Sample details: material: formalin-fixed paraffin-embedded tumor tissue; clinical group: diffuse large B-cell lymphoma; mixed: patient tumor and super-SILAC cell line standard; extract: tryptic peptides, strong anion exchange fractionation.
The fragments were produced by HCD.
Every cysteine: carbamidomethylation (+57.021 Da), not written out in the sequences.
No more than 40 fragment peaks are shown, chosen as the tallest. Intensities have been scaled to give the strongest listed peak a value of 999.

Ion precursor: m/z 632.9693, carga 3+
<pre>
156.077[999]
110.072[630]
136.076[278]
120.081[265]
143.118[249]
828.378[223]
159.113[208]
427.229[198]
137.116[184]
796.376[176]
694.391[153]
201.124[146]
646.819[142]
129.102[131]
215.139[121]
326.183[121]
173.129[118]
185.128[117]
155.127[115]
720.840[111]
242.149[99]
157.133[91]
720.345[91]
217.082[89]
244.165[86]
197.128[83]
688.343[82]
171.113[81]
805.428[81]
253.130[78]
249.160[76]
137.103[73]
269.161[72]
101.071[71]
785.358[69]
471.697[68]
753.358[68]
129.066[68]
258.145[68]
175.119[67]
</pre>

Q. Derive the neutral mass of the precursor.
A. Result 1895.886 Da; calc: (m/z − 1.00728) × 3.

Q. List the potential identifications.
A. AGISEM[+15.9949]FEGHQGPITGIH
Reliability: 99%

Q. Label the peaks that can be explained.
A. {"101.071": "a2", "110.072": "H immonium", "120.081": "F immonium", "129.066": "b2", "143.118": "int(GI-CO)", "156.077": "y1", "171.113": "int(GI)", "173.129": "int(IS-CO)", "197.128": "int(IT-H2O)", "201.124": "int(IS)", "215.139": "int(IT)", "217.082": "int(SE)", "242.149": "b3", "258.145": "int(GIS)", "269.161": "y2", "326.183": "y3", "427.229": "y4", "646.819": "y12²⁺", "688.343": "y13-CH4SO²⁺", "694.391": "y7", "720.345": "y13²⁺", "720.840": "y13²⁺ isotope", "796.376": "y15-CH4SO²⁺", "805.428": "y8-NH3", "828.378": "y15²⁺"}

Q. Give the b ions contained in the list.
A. b2 and b3.

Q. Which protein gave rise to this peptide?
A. Cytoplasmic dynein 1 intermediate chain 2 (DYNC1I2, Q13409), residues 466 to 483.